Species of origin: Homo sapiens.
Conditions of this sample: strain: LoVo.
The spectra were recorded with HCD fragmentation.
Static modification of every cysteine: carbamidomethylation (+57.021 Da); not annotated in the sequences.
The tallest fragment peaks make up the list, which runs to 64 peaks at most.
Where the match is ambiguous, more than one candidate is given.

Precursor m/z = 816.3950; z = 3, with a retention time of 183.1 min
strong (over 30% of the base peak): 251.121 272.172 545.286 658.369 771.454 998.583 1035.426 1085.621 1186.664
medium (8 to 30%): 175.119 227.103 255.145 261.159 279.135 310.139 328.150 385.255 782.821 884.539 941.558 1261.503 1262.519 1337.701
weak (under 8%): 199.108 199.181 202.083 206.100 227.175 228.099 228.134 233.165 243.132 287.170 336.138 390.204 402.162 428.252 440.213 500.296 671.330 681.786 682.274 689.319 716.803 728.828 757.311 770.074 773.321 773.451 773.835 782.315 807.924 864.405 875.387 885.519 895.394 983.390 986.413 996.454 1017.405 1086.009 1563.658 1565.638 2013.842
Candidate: MFGLMHGTCPETSGGLLICLPR
Match confidence: 99%
Other possibilities: nothing close
Calculated mass: 2446.1629 Da; Mass error: +0.1 ppm; Protein: Selenide, water dikinase 1 (SEPHS1, P49903); Taxon: Homo sapiens; Neutral mass: 2446.163 Da
Annotation: 175.119 = y1+ | 199.108 = int PE-CO | 199.181 = int LL-CO | 202.083 = int SGG | 227.103 = int PE | 227.175 = int LL | 228.134 = int GGL | 251.121 = a2+ | 255.145 = y2-NH3+ | 272.172 = y2+ | 310.139 = int PET-H2O | 328.150 = int PET | 336.138 = b3+ | 385.255 = y3+ | 545.286 = y4+ | 658.369 = y5+ | 681.786 = b12++ | 771.454 = y6+ | 773.321 = b15-H2O++ | 782.315 = b15++ | 875.387 = b8+ | 884.539 = y7+ | 895.394 = b17++ | 941.558 = y8+ | 998.583 = y9+ | 1017.405 = b9-H2O+ | 1035.426 = b9+ | 1085.621 = y10+ | 1186.664 = y11+ | 1261.503 = b11+ | 1563.658 = b15+